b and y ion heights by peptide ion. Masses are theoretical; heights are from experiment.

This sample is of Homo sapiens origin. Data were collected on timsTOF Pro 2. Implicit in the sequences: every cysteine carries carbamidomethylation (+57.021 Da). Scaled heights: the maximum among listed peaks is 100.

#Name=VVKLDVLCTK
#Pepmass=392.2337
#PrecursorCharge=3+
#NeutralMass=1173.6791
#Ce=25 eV
#质荷比  相对强度 [%]  归属
248.160  87.2  y2+
440.323  34.6  b4+
521.275  47.4  y4+
538.313  33.3  y9++
735.371  100.0  y6+
848.455  33.3  y7+
//

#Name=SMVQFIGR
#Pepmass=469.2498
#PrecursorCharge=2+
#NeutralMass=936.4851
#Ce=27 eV
#质荷比  相对强度 [%]  归属
232.140  52.9  y2+
318.148  25.3  b3+
345.224  20.1  y3+
492.293  98.3  y4+
593.275  28.1  b5+
620.352  69.5  y5+
719.420  100.0  y6+
850.460  5.7  y7+
//

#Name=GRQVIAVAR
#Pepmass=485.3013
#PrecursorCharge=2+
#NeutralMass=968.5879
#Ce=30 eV
#质荷比  相对强度 [%]  归属
342.188  18.0  b3+
416.262  18.0  y4+
441.257  19.7  b4+
529.346  35.3  y5+
554.341  28.7  b5+
625.378  100.0  b6+
628.414  18.0  y6+
756.473  66.4  y7+
795.484  19.7  b8+
//

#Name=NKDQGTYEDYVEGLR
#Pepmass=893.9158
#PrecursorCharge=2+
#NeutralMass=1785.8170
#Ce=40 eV
#质荷比  相对强度 [%]  归属
243.145  52.1  b2+
288.203  24.0  y2+
345.224  51.5  y3+
358.172  100.0  b3+
474.267  65.5  y4+
486.231  71.3  b4+
543.252  36.8  b5+
573.336  29.8  y5+
644.300  47.4  b6+
736.399  67.2  y6+
807.363  17.5  b7+
851.426  46.2  y7+
936.406  17.5  b8+
980.468  26.9  y8+
1051.433  26.9  b9+
1143.532  24.6  y9+
1214.496  22.8  b10+
1244.579  21.1  y10+
1301.601  83.1  y11+
1313.564  12.9  b11+
1429.659  46.8  y12+
1442.607  35.7  b12+
1499.629  12.9  b13+
1544.686  38.0  y13+
1612.713  13.5  b14+
//